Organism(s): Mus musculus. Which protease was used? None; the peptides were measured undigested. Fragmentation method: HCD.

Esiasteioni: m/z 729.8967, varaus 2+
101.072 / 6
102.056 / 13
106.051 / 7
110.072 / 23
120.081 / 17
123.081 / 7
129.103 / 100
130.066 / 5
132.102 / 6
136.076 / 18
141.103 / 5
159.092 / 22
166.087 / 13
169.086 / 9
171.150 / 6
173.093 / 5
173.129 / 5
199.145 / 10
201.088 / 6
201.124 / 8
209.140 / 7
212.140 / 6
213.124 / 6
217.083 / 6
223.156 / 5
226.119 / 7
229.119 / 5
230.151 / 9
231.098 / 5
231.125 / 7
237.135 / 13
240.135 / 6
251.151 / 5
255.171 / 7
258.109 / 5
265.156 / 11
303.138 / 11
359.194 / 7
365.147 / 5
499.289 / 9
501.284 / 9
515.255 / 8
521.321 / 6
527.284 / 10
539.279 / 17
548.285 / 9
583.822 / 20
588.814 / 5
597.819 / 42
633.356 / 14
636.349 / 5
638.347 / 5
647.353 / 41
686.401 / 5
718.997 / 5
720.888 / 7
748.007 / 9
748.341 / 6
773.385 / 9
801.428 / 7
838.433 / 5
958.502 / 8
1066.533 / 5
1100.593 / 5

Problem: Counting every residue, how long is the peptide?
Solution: It contains 12 residues.

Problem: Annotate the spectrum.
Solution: y1 +F (166.09); y2 +V (265.16); y4 +HV (501.28); y6 +GK (686.40); y7 +D (801.43); y9 +WL (1100.59); b2 +KT (230.15); b3 +E (359.19); b6 +WLD (773.39); b8 +GK (958.50); b9(2+) +H (548.29); b10(2+) +V (597.82); b11(2+) +V (647.35); b2-18 (212.14); b2-17 (213.12); b9-18(2+) (539.28); b10-18(2+) (588.81); b11-18(2+) (638.35); prec-18(2+) (720.89); int VV-28 (171.15); int VV (199.15); int LD-28 (201.12); int HV-28 (209.14); int LD (229.12); int TE (231.10); int HV (237.14); imm(E) (102.06); imm(H) (110.07); imm(F) (120.08); imm(W) (159.09)

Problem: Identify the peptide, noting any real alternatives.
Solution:
1. KTEWLDGKHVVF (0.99)